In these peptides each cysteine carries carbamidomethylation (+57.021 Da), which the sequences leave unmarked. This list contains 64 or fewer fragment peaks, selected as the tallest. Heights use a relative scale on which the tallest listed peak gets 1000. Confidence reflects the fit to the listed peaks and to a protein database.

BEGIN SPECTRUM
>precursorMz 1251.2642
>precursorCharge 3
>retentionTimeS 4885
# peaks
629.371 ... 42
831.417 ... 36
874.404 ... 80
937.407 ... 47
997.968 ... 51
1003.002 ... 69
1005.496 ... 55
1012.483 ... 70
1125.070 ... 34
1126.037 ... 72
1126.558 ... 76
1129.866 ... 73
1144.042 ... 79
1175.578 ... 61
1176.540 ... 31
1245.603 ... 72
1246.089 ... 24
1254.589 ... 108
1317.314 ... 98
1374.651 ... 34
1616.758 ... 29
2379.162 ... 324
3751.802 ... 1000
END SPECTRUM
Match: LMDYGFHAPTVSFPVAGTLMIEPTESEDLAELDR
Conf.: uncertain, 60%
Runners-up: -
Fragment matches: 3751.802: parent | 874.404: y15^2 | 1245.603: parent-17^3 | 1003.002: b19^2 | 831.417: y7 | 1125.070: b21^2 | 1374.651: y12 | 1176.540: y10 | 1616.758: y14

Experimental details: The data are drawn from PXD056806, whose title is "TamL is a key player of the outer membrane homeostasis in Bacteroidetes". Sample from Flavobacterium johnsoniae. The sample: medium: CYE medium. enzyme=trypsin. Instrument of acquisition: timsTOF Pro.